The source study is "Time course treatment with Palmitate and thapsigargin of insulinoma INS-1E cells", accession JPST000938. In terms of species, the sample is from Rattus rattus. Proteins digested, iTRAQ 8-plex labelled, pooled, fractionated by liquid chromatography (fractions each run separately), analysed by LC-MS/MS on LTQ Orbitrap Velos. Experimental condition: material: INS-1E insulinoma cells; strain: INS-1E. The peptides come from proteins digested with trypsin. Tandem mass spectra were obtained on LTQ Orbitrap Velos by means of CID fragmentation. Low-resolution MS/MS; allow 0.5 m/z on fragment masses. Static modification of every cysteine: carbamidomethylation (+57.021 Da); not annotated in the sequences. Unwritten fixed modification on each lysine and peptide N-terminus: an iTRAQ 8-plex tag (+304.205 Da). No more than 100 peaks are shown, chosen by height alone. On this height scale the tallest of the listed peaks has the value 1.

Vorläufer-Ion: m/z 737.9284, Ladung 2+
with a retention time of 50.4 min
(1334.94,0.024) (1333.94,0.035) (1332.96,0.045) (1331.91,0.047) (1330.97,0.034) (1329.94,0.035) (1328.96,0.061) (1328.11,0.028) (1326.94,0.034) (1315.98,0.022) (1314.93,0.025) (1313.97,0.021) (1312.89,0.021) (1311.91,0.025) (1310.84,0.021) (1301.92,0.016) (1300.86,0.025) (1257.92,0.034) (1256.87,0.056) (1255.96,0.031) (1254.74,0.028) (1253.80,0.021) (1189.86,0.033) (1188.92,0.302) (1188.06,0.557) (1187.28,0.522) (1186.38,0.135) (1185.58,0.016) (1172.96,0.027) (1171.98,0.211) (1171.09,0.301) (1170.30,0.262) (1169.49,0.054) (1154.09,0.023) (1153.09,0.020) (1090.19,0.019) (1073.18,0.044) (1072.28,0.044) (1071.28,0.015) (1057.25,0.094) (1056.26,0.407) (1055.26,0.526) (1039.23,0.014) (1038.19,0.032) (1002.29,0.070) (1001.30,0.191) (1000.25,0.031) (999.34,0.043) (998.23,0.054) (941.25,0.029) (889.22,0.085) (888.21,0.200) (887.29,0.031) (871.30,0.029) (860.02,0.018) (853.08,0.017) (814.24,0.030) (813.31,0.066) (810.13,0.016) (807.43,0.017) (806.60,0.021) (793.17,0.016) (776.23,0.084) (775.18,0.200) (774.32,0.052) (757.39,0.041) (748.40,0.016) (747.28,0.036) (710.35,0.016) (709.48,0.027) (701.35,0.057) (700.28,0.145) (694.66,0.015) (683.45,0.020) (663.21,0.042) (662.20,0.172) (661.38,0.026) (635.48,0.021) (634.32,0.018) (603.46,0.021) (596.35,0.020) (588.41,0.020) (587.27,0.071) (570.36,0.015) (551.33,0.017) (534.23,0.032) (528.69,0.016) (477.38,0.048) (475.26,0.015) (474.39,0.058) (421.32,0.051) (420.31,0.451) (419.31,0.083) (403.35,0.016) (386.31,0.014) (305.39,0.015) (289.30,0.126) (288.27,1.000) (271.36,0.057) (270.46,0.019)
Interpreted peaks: y2 288.27; b1 420.31; b1 iso1 421.32; b3 661.38; y6-H2O 683.45; b4-NH3 757.39; b9 1300.86; b9 iso1 1301.92
Plausible peptides: {"DQLLLGQDLR": 0.55, "DQLLLGDQLR": 0.20}
Two adjacent residues could be the other way round.
Observed mass: 1473.842 Da